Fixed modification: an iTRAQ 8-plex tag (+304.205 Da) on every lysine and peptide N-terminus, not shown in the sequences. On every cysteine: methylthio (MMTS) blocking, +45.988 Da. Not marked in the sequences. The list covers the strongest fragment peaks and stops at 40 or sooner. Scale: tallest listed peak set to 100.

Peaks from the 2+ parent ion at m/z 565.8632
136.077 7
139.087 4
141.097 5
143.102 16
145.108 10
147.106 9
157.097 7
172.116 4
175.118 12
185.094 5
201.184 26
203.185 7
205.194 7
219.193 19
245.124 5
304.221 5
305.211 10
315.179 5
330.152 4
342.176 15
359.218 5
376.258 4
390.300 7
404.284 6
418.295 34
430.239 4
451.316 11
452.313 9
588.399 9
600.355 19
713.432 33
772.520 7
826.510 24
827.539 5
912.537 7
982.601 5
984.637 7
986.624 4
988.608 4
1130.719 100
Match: ILGLAPSR, very strong
Chemical formula: C44[13C]7H91N14[15N]O13 | Matched intensity: 49% | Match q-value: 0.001 | From protein: Calcium load-activated calcium channel (TMCO1, Q9UM00) | Taxon: Homo sapiens | Observed mass: 1129.712 Da | Order not shown by the fragments: L2-G3, P6-S7
Explained peaks: y1+ +R = 175.118, y4+ +APS = 430.239, y7+ +LGL = 713.432, b1+ +I = 418.295, b3+ +LG = 588.399, b5+ +LA = 772.520, y2-NH3+ = 245.124, y3-NH3+ = 342.176, a1+ = 390.300, precursor+ = 1130.719, intact tag = 305.211

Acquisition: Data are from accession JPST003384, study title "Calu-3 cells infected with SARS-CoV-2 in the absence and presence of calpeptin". The sample analysed here came from Homo sapiens. Recorded for this sample: strain: Calu-3; material: cells. The digest was prepared with trypsin. Analysis was carried out on TripleTOF 5600.